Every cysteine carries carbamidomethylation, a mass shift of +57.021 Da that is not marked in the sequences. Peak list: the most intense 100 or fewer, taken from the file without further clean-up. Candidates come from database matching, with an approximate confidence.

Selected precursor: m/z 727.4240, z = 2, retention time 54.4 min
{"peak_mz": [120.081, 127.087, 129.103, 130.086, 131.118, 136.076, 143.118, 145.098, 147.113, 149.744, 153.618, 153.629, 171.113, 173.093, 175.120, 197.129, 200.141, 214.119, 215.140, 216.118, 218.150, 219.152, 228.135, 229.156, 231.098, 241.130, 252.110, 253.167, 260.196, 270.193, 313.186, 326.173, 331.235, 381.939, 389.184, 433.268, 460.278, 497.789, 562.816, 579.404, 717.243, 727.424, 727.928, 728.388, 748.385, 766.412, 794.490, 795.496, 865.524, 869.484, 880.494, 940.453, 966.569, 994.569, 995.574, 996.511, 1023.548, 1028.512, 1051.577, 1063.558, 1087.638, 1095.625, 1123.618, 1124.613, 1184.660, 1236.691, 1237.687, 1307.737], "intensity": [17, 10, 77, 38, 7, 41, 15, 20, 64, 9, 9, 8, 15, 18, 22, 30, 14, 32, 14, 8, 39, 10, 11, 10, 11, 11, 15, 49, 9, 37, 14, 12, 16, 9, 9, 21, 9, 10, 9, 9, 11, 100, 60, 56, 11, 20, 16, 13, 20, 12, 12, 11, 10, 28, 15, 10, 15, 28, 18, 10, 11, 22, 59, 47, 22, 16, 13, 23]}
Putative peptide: IRPVLTNAEELAK
Est. probability: 99%
Modifications: none
Chemical formula: C64H112N18O20
Monoisotopic mass: 1452.8300 Da
Bonds covered: 8 of 12
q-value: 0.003
Cleavage: one end was not made by the enzyme
Residues whose order the peaks leave open: I1-R2, P3-L5, T6-N7
Ion assignments: y1-H2O = 129.10 | y1-NH3 = 130.09 | y1 = 147.11 | int(PV) = 197.13 | y2-H2O = 200.14 | int(LT) = 215.14 | y2 = 218.15 | y2 isotope = 219.15 | b2-NH3 = 253.17 | b2 = 270.19 | y3 = 331.24 | b8++ = 433.27 | y4 = 460.28 | b9++ = 497.79 | b5 = 579.40 | prec++ = 727.42 | prec++ isotope = 727.93 | b7 = 794.49 | b7 isotope = 795.50 | b8 = 865.52 | a9 = 966.57 | b9 = 994.57 | b9 isotope = 995.57 | a10 = 1095.63 | b10 = 1123.62 | b10 isotope = 1124.61 | y11 = 1184.66 | b11 = 1236.69 | b11 isotope = 1237.69 | b12 = 1307.74

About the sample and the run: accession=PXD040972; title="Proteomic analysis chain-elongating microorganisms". The sample: organism: Clostridium kluyveri-dominated enrichment culture; material: cell pellet; medium: mineral medium. Digestion was done with trypsin. MS2 spectra: HCD, acquired on Q Exactive.